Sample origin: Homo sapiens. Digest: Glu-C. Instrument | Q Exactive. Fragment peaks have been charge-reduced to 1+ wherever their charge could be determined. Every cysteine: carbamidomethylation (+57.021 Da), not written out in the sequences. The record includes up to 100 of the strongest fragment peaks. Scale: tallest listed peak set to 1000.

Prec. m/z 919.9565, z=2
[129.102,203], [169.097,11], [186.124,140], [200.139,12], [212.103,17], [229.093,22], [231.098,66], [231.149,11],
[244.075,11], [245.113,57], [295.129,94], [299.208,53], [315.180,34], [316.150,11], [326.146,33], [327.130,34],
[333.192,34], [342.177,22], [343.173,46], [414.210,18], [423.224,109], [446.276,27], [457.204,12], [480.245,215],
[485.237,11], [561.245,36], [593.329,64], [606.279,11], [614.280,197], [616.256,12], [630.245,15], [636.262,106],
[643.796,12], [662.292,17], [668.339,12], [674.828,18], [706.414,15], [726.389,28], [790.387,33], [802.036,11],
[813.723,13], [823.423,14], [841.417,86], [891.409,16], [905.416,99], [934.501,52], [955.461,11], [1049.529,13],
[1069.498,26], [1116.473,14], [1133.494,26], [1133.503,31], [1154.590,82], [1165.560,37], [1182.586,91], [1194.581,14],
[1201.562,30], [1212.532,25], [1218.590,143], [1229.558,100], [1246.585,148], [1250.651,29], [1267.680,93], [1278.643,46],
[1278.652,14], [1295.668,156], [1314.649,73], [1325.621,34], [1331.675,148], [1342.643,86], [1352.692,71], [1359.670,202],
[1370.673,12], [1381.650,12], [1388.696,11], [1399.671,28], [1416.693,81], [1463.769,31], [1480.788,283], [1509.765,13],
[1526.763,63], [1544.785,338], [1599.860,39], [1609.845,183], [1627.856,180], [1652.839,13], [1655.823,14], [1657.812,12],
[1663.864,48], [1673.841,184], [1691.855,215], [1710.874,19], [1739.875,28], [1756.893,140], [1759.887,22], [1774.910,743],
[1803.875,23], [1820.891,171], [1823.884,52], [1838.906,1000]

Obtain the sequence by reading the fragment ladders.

Precursor m/z = 919.9565, charge = 2+, neutral mass = 1837.898 Da.

From the C-terminus, the y series, with water plus one proton (19.018) as its origin:
y2 295.129: +276.111 = a mass that would fit E + F
y3 423.224: +128.095 = K
y4 480.245: +57.021 = G
y5 593.329: +113.084 = L/I
y6 706.414: +113.085 = L/I
y8 934.501: +228.087 = a mass that would fit M + P, or N + N
y9 1049.529: +115.028 = D
y ion 1652.839: +603.310 = a gap of unknown composition
Whole peptide (MH+) minus the last y ion: 186.07 = a mass that would fit W, or A + D, or E + G

b series from the N-terminal end, starting value H+ (1.007):
b ion 343.173: +342.166 = a mass that would fit R + W
b ion 414.210: +71.037 = A
b ion 561.245: +147.035 = M(+15.99)
b ion 662.292: +101.047 = T
b ion 790.387: +128.095 = K
b ion 905.416: +115.029 = D
b ion 1133.503: +228.087 = a mass that would fit M + P, or N + N
b ion 1246.585: +113.082 = L/I
b ion 1359.670: +113.085 = L/I
b ion 1416.693: +57.023 = G
b ion 1544.785: +128.092 = K
b ion 1691.855: +147.070 = F
Whole peptide (MH+, less water) minus the last b ion: 129.04 = E

The complement of y 1652.839 lies 156.10 from b 343.173: R

Partial sequence: <gap 186.07>RAM[Oxidation]TKD<gap 228.087>LLGKFE. L stands for leucine or isoleucine, which have the same mass.

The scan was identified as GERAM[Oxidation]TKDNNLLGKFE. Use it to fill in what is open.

Gap 186.07 -> GE (186.064)
Gap 228.087 -> NN (228.086)
The peptide's calculated mass is 1837.899 Da.

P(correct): 0.99
Peaks accounted for: 295.129 [y2], 423.224 [y3], 480.245 [y4], 593.329 [y5], 706.414 [y6], 934.501 [y8], 1049.529 [y9], 1652.839 [y14], 343.173 [b3], 414.210 [b4], 561.245 [b5], 662.292 [b6], 790.387 [b7], 905.416 [b8], 1133.503 [b10], 1246.585 [b11], 1359.670 [b12], 1416.693 [b13], 1544.785 [b14], 1691.855 [b15], 326.146 [b3-NH3], 726.389 [b7-CH4SO], 841.417 [b8-CH4SO], 955.461 [b9-CH4SO], 1069.498 [b10-CH4SO], 1116.473 [b10-NH3], 1182.586 [b11-CH4SO], 1229.558 [b11-NH3], 1295.668 [b12-CH4SO], 1342.643 [b12-NH3], 1352.692 [b13-CH4SO], 1399.671 [b13-NH3], 1480.788 [b14-CH4SO], 1526.763 [b14-H2O], 1627.856 [b15-CH4SO], 1673.841 [b15-H2O], 315.180 [a3], 1218.590 [a11], 1331.675 [a12], 1388.696 [a13], 1663.864 [a15], 1838.906 [precursor], 299.208 [internal LGK], 333.192 [internal GKF], 342.177 [internal NNL], 446.276 [internal LGKF], 457.204 [internal DNNL]